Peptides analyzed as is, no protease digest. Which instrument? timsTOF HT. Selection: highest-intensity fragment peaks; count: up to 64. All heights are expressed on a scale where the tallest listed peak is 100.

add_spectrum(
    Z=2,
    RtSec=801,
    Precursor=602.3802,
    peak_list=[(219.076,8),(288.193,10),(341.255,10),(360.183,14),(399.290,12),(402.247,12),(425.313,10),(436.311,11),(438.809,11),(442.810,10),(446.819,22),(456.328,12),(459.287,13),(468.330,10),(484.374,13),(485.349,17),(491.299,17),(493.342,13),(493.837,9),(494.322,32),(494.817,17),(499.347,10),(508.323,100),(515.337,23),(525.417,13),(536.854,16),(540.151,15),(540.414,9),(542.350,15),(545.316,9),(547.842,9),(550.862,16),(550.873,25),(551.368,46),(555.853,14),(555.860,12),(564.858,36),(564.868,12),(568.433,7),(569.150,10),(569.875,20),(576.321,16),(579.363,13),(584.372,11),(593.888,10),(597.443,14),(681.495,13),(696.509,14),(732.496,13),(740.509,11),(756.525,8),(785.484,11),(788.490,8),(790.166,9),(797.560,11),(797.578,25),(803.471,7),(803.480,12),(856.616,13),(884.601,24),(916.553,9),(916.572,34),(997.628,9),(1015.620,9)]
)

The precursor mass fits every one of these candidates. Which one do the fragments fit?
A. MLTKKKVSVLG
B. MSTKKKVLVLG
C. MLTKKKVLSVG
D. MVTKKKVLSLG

B
Compare the matched b and y ions: 6 for A, 13 for B, 3 for C and 4 for D.

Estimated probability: 0.99
Identified fragments: b2 (219.076) | y3 (288.193) | int KVL (341.255) | b7++ (402.247) | int VLVL (425.313) | y8++ (442.810) | y9++ (493.342) | b9++ (508.323) | y10++ (536.854) | b10-H2O++ (555.860) | b10++ (564.858) | b5 (576.321) | y7 (756.525) | b7-H2O (785.484) | b7 (803.480) | b8 (916.572) | b9-H2O (997.628) | b9 (1015.620)